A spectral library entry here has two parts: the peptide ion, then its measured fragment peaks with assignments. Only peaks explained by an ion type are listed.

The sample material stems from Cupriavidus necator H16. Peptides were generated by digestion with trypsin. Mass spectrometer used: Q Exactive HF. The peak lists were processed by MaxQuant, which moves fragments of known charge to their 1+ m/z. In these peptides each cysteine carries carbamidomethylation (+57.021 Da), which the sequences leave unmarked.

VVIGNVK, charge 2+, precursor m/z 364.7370
```text
171.149   100 (a2)
530.331   52 (y5)
285.156   50 (internal-IGN)
129.102   29 (y1-H2O)
199.145   27 (b2)
130.087   26 (y1-NH3)
147.113   22 (y1)
417.243   20 (y4)
246.183   15 (y2)
```
Est. probability: 95%

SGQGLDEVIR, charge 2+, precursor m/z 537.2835
```text
801.448   100 (y7)
101.071   98 (imm(Q))
175.119   71 (y1)
145.061   68 (b2)
631.342   65 (y5)
117.066   40 (a2)
516.313   39 (y4)
186.088   27 (internal-GQ)
288.204   20 (y2)
387.270   18 (y3)
744.419   15 (y6)
158.092   12 (y1-NH3)
273.120   12 (b3)
912.475   10 (y8-NH3)
330.140   10 (b4)
245.077   9 (internal-DE)
271.177   8 (y2-NH3)
344.144   8 (internal-DEV)
245.125   7 (a3)
243.109   7 (internal-GQG)
```
Est. probability: 99%

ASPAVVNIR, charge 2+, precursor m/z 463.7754
```text
169.097   100 (internal-PA)
141.102   92 (internal-PA-CO)
671.421   84 (y6)
600.383   79 (y5)
501.315   57 (y4)
768.473   32 (y7)
131.081   28 (a2)
175.119   24 (y1)
268.165   19 (internal-PAV)
159.077   18 (b2)
402.246   17 (y3)
143.118   10 (internal-AV-CO)
157.098   7 (internal-SP-CO)
171.113   7 (internal-AV)
385.223   7 (y3-NH3)
256.129   7 (b3)
167.082   6 (internal-SP-H2O)
185.093   6 (internal-SP)
288.202   5 (y2)
141.066   4 (b2-H2O)
158.092   4 (y1-NH3)
```
Est. probability: 99%

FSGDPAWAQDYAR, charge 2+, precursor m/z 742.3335
```text
120.081   100 (imm(F))
1077.510   45 (y9)
723.341   32 (y6)
207.113   30 (a2)
909.420   28 (y7)
235.107   24 (b2)
169.097   21 (internal-PA)
175.119   18 (y1)
141.102   18 (internal-PA-CO)
409.220   17 (y3)
159.092   16 (imm(W))
407.155   14 (b4)
652.303   11 (y5)
260.089   9 (internal-SGD)
274.119   8 (b3-H2O)
217.097   6 (b2-H2O)
101.072   6 (imm(Q))
145.061   6 (internal-SG)
292.129   3 (b3)
136.076   3 (imm(Y))
258.122   3 (internal-AW)
1249.560   3 (y11)
284.123   3 (internal-DPA)
```
Est. probability: 99%